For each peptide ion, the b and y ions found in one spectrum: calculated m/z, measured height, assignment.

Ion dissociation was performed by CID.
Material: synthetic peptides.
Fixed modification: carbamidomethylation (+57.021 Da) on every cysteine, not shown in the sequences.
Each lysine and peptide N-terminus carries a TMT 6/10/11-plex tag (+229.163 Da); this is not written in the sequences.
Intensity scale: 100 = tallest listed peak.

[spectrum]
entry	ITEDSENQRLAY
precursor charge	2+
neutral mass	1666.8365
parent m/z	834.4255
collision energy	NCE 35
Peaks
343.254 <13> b1
444.302 <6> b2
522.303 <3> y4
573.345 <14> b3
650.362 <4> y5
651.828 <34> b9(2+)
688.371 <87> b4
708.370 <14> b10(2+)
743.889 <47> b11(2+)
764.405 <20> y6
775.404 <7> b5
893.448 <3> y7
904.446 <22> b6
980.480 <100> y8
1018.489 <10> b7
1095.506 <16> y9
1146.548 <6> b8
1224.549 <7> y10
1325.597 <32> y11

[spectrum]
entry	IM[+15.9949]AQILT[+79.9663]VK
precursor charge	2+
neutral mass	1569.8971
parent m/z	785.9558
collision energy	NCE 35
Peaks
343.254 <13> b1
376.276 <100> y1
441.767 <14> y5(2+)
475.344 <91> y2
490.290 <57> b2
505.796 <3> y6(2+)
541.315 <1> y7(2+)
561.327 <7> b3
614.832 <5> y8(2+)
656.358 <10> y3
689.385 <24> b4
769.442 <20> y4
802.469 <16> b5
882.526 <16> y5
915.553 <19> b6
1010.585 <4> y6
1081.622 <51> y7
1096.568 <9> b7
1195.636 <29> b8
1228.657 <8> y8

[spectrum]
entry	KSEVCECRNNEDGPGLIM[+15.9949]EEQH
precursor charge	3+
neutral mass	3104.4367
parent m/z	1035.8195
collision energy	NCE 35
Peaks
542.221 <1> y4
587.428 <2> b1
596.326 <1> b6(2+)
689.256 <4> y5
754.392 <2> b8(2+)
802.340 <3> y6
803.503 <4> b3
811.413 <3> b9(2+)
868.435 <7> b10(2+)
877.892 <1> y15(2+)
902.571 <2> b4
915.424 <2> y7
932.956 <10> b11(2+)
957.907 <4> y16(2+)
972.445 <5> y8
990.469 <100> b12(2+)
1018.980 <2> b13(2+)
1062.602 <13> b5
1069.498 <2> y9
1096.017 <4> b15(2+)
1126.520 <33> y10
1152.559 <22> b16(2+)
1191.644 <6> b6
1209.101 <26> b17(2+)
1241.547 <3> y11
1282.619 <5> b18(2+)
1347.140 <6> b19(2+)
1370.589 <1> y12
1411.662 <12> b20(2+)
1475.691 <20> b21(2+)
1484.632 <1> y13
1979.932 <4> b12

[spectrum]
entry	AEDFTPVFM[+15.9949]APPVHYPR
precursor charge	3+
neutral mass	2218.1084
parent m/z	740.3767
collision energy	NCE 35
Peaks
272.172 <6> y2
286.651 <1> y4(2+)
301.207 <2> b1
384.711 <3> y6(2+)
430.250 <2> b2
433.238 <36> y7(2+)
435.235 <10> y3
468.756 <8> y8(2+)
542.274 <6> y9(2+)
545.277 <12> b3
572.294 <14> y4
615.808 <19> y10(2+)
665.342 <1> y11(2+)
671.362 <4> y5
692.345 <8> b4
713.869 <31> y12(2+)
764.392 <1> y13(2+)
768.415 <16> y6
793.393 <54> b5
837.927 <5> y14(2+)
865.468 <100> y7
892.948 <17> b14(2+)
895.440 <2> y15(2+)
936.505 <23> y8
974.479 <19> b15(2+)
989.514 <42> b7
1023.006 <3> b16(2+)
1083.540 <10> y9
1136.583 <8> b8
1230.609 <5> y10
1283.618 <2> b9
1354.655 <12> b10

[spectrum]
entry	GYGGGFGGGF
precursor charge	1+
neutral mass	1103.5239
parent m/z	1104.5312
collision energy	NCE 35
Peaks
450.255 <39> b2
484.219 <2> y5
507.276 <34> b3
541.241 <1> y6
564.298 <40> b4
598.262 <2> y7
621.319 <70> b5
655.283 <5> y8
768.388 <100> b6
818.347 <12> y9
825.409 <87> b7
882.431 <94> b8
939.452 <96> b9